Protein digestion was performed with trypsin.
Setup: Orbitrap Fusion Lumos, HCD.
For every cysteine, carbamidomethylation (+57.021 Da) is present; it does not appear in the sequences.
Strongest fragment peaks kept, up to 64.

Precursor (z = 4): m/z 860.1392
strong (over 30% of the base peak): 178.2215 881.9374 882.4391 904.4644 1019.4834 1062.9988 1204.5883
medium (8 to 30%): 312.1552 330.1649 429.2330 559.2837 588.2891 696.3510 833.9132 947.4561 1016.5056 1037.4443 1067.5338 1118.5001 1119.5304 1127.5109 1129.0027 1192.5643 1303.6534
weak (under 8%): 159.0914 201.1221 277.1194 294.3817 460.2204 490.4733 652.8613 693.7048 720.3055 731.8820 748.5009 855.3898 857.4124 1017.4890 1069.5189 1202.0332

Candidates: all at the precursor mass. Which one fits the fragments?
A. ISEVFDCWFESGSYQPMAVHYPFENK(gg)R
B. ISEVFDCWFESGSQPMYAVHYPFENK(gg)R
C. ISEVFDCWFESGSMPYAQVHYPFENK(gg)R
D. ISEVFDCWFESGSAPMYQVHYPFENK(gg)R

Choice C, ISEVFDCWFESGSMPYAQVHYPFENK(gg)R. Series b and y, matched ions: 12 for A, 12 for B, 14 for C and 12 for D.

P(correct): 99%
Matched peaks: 904.4644 [y6+], 1067.5338 [y7+], 1204.5883 [y8+], 1303.6534 [y9+], 881.9374 [y13++], 588.2891 [y13+++], 947.4561 [y14++], 1019.4834 [y16++], 1062.9988 [y17++], 1127.5109 [y18++], 201.1221 [b2+], 330.1649 [b3+], 429.2330 [b4+], 1037.4443 [b8+], 1118.5001 [y18-H2O++], 312.1552 [b3-H2O+], 277.1194 [int(FE)], 460.2204 [int(PYAQ)], 559.2837 [int(PYAQV)], 696.3510 [int(PYAQVH)], 159.0914 [imm. W], 882.4391 [y13++ isotope]